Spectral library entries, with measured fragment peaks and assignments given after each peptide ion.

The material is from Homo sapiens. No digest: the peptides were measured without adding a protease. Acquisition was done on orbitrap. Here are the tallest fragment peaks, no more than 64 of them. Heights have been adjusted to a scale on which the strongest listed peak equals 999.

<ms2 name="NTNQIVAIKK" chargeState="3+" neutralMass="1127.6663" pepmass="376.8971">
<mz>84.044 84.082 84.091 86.097 87.056 88.040 101.072 120.082 129.066 129.102 130.087 132.077 143.082 147.113 155.045 157.134 171.077 171.113 173.128 175.119 185.165 198.089 216.098 219.043 226.083 242.186 243.109 255.122 257.198 263.144 263.635 275.208 277.119 284.196 330.141 347.168 354.143 363.207 375.198 388.292 391.271 395.206 419.750 424.147 440.189 441.172 451.746 458.199 459.330 490.797 512.810 537.230 553.270 554.261 558.398 568.382 571.286 671.484 689.413 752.454 782.515 785.459 799.540 878.547</mz>
<ab>94 243 27 958 330 363 60 41 65 849 61 50 75 174 36 66 109 38 51 54 33 34 213 33 85 108 143 55 86 38 65 389 35 56 57 82 34 68 154 151 44 52 56 75 200 172 43 270 999 54 32 46 100 102 726 66 65 165 30 192 183 35 29 63</ab>
<ion>"immonium Q-NH3" "immonium K-NH3" "" "immonium L/I" "a1" "" "immonium Q" "" "" "y1-H2O" "y1-NH3" "" "" "y1" "" "" "" "internal-VA" "" "" "" "b2-H2O" "b2" "" "" "internal-IK" "internal-NQ" "" "y2-H2O" "" "" "y2" "" "internal-IVA" "b3" "" "" "" "" "y3" "" "" "" "" "b4-H2O" "b4-NH3" "" "b4" "y4" "" "" "" "b5-H2O" "b5-NH3" "y5" "" "b5" "y6" "" "" "y7-NH3" "" "y7" ""</ion>
</ms2>
Match probability: 0.99